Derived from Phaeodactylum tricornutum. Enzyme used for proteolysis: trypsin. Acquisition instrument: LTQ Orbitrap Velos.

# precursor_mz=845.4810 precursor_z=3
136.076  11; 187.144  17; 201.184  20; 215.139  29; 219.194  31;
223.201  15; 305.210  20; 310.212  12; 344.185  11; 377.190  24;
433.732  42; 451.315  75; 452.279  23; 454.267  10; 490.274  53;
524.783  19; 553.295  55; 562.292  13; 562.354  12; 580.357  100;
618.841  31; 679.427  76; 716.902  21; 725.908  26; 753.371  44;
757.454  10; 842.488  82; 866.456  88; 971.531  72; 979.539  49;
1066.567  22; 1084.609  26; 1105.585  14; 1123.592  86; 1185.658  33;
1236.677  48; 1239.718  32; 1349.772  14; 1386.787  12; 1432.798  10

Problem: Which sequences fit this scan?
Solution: [iTRAQ8plex]-EM[Oxidation]TALLSGLLTLEYVEK[iTRAQ8plex]
Confidence: firm, 99%

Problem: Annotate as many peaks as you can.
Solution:
580.357 → y(2)
866.456 → b(5)
1123.592 → b(8)
842.488 → y(4)
679.427 → y(3)
451.315 → y(1)
971.531 → y(5)
553.295 → a(2)
979.539 → b(6)
1236.677 → b(9)
753.371 → b(4)
1185.658 → y(7)
215.139 → internal LT
1084.609 → y(6)
1066.567 → b(7)
305.210 → tag ion
187.144 → internal LT-CO
1105.585 → b(8)-H2O
1349.772 → b(10)
562.354 → y(2)-H2O
136.076 → imm Y
1432.798 → b(11)-H2O

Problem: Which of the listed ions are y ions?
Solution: y1, y2, y3, y4, y5, y6 and y7.